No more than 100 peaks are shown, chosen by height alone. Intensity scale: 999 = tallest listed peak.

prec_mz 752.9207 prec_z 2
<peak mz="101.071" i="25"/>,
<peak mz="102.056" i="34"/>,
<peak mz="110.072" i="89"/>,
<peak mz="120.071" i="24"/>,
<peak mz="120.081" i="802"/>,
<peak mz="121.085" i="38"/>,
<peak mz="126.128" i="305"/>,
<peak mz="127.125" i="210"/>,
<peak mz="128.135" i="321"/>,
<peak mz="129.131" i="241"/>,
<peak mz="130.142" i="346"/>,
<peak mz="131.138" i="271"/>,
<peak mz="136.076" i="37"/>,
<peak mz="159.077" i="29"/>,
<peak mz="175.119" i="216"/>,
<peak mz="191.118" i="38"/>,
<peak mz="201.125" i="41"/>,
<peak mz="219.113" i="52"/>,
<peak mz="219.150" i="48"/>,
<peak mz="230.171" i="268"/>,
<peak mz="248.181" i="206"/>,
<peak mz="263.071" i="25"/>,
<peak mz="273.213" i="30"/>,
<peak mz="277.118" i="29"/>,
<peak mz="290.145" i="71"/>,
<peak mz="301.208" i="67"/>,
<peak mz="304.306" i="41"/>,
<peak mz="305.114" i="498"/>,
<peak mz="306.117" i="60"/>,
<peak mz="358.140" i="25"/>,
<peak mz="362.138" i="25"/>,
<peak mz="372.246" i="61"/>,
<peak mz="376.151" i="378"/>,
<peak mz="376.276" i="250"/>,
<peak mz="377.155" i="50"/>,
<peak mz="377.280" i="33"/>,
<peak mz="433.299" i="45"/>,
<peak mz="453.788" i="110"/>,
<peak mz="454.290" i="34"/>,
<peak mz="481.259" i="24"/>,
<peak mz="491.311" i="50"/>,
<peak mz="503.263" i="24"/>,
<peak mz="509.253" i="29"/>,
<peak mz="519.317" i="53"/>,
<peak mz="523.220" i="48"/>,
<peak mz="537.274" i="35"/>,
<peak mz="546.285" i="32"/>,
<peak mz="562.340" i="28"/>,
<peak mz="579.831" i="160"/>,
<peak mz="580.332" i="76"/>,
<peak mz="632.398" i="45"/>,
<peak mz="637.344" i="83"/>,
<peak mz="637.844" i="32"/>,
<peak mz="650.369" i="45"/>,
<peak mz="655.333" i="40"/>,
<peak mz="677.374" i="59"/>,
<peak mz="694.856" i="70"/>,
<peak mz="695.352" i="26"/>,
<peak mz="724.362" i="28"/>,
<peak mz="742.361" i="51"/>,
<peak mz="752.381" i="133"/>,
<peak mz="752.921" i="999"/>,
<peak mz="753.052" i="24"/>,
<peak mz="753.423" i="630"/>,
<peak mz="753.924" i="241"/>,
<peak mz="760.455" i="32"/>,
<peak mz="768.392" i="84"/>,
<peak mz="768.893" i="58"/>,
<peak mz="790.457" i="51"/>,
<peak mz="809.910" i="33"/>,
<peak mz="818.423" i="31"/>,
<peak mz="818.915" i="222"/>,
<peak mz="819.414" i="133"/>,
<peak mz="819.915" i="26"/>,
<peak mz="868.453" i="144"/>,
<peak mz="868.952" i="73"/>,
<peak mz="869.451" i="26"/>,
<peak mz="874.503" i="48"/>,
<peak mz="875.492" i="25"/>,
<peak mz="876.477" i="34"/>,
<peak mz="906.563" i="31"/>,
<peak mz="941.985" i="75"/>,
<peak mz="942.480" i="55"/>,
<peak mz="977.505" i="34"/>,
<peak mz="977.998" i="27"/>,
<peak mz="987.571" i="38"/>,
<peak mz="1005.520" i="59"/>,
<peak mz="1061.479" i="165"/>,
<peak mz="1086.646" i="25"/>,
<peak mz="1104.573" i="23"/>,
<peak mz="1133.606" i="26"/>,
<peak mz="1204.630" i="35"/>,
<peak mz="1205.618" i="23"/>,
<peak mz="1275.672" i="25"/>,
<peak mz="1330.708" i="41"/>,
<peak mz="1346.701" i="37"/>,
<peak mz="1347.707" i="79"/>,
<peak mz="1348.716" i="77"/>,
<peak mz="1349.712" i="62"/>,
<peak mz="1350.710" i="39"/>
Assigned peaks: 752.921 = precursor^2, 120.081 = imm F, 753.423 = precursor^2 isotope, 130.142 = tag reporter, 128.135 = tag reporter, 126.128 = tag reporter, 131.138 = tag reporter, 230.171 = whole tag, 129.131 = tag reporter, 753.924 = precursor^2 2nd isotope, 175.119 = y1, 127.125 = tag reporter, 290.145 = y2, 301.208 = b1, 372.246 = b2, 519.317 = b3, 491.311 = a3, 874.503 = b6, 632.398 = b4, 1330.708 = b10, 987.571 = b7, 121.085 = imm F isotope, 1204.630 = y10, 102.056 = imm E, 760.455 = b5, 273.213 = a1, 1133.606 = y9, 101.071 = imm Q, 1086.646 = b8, 503.263 = int(FLQN)
Sequences that fit:
1. [TMT6plex]-AAFLQNLVEDR | 99%
Molecular formula: C64[13C]4H110N17[15N]O20
Theoretical neutral mass: 1503.8248 Da
Precursor error: +1.3 ppm
Share of listed intensity explained: 53%
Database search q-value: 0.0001
Protein match: SEC24 homolog A, COPII coat complex component (Sec24a, D3ZZA8)
Protein positions: 1059-1069
Species: Rattus norvegicus
Order taken from the database: none

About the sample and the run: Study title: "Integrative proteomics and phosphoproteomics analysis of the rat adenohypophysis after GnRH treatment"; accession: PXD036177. Source organism: Rattus norvegicus. Sample details: material: adenohypophysis; multiplexed conditions: negative control and GnRH (gonadorelin) treated. The proteins were cleaved with trypsin. Instrument: Q Exactive HF, HCD.